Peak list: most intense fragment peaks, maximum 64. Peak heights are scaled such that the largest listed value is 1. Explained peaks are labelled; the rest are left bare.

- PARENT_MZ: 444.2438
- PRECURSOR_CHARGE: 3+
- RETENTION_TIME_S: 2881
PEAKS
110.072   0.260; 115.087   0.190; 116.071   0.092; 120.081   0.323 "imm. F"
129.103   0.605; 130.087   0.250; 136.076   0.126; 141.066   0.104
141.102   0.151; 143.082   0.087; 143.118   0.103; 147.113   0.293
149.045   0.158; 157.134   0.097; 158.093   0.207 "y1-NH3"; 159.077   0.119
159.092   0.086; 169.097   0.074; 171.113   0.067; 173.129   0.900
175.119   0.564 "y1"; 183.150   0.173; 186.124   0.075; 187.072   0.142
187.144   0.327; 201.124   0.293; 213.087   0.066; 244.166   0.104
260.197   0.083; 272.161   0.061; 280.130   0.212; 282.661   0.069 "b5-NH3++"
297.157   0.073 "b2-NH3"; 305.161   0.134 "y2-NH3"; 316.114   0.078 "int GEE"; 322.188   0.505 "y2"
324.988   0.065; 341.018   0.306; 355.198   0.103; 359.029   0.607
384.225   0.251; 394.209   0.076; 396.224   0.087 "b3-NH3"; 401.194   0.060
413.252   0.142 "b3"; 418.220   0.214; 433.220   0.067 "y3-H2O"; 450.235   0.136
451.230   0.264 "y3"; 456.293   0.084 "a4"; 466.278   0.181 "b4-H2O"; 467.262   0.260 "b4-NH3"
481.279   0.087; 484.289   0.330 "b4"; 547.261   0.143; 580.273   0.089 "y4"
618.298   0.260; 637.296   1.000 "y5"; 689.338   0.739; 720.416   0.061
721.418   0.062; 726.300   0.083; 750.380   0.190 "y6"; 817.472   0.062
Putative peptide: QK[Carbamidomethyl]VAPLGEEFR
Confidence: 40%
Alternatives: [Carbamidomethyl]-QKVAPLGEEFR, 35%

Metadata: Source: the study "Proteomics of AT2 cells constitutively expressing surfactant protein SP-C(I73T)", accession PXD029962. The sample originates from Mus musculus. The sample: strain: C57BL/6J; material: isolated lung alveolar type 2 cells; genotype: wild type (WT/CreERT). Digested with trypsin. The instrument in this experiment was Q Exactive HF; ions were fragmented by HCD.